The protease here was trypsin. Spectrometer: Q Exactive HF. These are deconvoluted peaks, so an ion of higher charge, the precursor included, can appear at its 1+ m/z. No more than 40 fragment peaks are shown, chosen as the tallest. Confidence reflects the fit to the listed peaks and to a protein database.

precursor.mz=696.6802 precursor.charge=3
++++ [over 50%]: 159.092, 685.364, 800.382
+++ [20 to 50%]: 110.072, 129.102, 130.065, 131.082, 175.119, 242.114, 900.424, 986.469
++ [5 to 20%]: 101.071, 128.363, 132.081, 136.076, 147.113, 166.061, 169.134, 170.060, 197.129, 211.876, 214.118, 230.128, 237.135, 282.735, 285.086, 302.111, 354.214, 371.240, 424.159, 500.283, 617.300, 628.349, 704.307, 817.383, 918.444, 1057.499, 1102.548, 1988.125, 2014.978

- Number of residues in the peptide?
  Peptide length = 20 residues.

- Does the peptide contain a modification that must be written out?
  No modification to report.

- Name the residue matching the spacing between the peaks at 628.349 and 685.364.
  Delta = 57.015; match: glycine (G) (residue mass 57.021).

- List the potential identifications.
  VHTHGGDLTIAWDGGAEPVR
Est. probability: 99%

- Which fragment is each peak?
  110.072 is Imm-H, 159.092 is Imm-W, 169.134 is internal PV-CO, 175.119 is y1+, 197.129 is internal PV, 237.135 is b2+, 302.111 is internal WD, 354.214 is y3-NH3+, 371.240 is y3+, 500.283 is y4+, 628.349 is y6+, 685.364 is y7+, 704.307 is b7+, 800.382 is y8+, 817.383 is b8+, 900.424 is b9-H2O+, 918.444 is b9+, 986.469 is y9+, 1057.499 is y10+, 1102.548 is b11+

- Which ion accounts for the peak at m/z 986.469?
  The peak at m/z 986.469 is assigned to y9+, which represents the last 9 residues (WDGGAEPVR), charge 1+.

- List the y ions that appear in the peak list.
  y1, y3, y4, y6, y7, y8, y9 and y10.

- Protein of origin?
  Diaminopimelate epimerase (dapF, Q0KF42), residues 249 to 268.